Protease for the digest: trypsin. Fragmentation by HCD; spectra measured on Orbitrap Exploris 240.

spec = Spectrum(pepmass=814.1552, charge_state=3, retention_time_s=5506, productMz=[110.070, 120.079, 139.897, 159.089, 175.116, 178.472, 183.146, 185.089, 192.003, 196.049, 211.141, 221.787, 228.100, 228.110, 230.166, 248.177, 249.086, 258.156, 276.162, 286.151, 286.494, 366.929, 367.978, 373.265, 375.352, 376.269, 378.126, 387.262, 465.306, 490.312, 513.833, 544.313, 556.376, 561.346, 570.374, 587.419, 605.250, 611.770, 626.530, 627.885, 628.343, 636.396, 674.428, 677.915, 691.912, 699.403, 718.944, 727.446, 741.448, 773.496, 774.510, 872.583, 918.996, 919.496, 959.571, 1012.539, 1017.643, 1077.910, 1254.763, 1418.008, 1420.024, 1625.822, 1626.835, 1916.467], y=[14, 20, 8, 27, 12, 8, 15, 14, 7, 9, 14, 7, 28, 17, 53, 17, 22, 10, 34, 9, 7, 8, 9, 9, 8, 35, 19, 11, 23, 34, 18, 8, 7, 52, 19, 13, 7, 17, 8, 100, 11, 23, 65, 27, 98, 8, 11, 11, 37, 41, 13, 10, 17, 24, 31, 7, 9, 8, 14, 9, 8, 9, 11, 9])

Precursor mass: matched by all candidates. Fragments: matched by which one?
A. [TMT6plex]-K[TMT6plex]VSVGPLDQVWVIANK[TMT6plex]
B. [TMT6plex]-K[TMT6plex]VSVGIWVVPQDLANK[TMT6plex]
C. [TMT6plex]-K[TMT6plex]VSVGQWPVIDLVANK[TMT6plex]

Option A: [TMT6plex]-K[TMT6plex]VSVGPLDQVWVIANK[TMT6plex].

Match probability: 0.99
Fragment matches: 159.089 = W immonium, 183.146 = int(PL-CO), 211.141 = int(PL), 230.166 = whole tag, 258.156 = int(VW-CO), 286.151 = int(VW), 376.269 = y1+, 387.262 = b3++, 465.306 = b5++, 490.312 = y2+, 513.833 = b6++, 561.346 = y3+, 570.374 = b7++, 587.419 = b1+, 627.885 = b8++, 674.428 = y4+, 691.912 = b9++, 741.448 = b10++, 773.496 = y5+, 872.583 = b4+, 959.571 = y6+, 1254.763 = b8+